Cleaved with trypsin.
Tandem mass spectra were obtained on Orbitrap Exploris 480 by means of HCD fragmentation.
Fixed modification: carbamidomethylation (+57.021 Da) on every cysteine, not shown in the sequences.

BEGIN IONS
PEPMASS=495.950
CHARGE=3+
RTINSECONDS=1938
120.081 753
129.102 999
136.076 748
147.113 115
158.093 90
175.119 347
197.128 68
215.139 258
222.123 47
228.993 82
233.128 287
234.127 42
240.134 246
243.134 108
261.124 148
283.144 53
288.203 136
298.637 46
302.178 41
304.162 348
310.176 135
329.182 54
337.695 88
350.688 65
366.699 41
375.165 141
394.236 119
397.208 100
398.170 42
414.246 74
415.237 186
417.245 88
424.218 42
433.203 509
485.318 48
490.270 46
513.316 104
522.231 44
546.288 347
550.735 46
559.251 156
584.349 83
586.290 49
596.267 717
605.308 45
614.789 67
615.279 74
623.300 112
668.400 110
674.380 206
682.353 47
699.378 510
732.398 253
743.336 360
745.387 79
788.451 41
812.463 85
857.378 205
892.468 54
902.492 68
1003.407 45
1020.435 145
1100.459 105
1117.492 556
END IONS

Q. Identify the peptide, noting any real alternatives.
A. RGVTVADLKEEIR
Certainty: 99%

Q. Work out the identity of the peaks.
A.
| m/z | ion |
|---|---|
| 158.09 | y(1)-NH3 |
| 175.12 | y(1) |
| 288.20 | y(2) |
| 329.18 | y(5)-NH3 2+ |
| 337.70 | y(5) 2+ |
| 394.24 | y(6) 2+ |
| 414.25 | b(4) |
| 417.25 | y(3) |
| 485.32 | a(5) |
| 490.27 | prec-NH3 3+ |
| 513.32 | b(5) |
| 546.29 | y(4) |
| 584.35 | b(6) |
| 674.38 | y(5) |
| 682.35 | b(7)-NH3 |
| 699.38 | b(7) |
| 812.46 | b(8) |
| 902.49 | y(7) |
Probably co-isolated: LEKPYNFYEER [z=3] - b(2) 243.13, y(2) 304.16, y(3) 433.20, y(4) 596.27, y(5) 743.34, b(6) 745.39, y(6) 857.38, y(7) 1020.44, y(8) 1117.49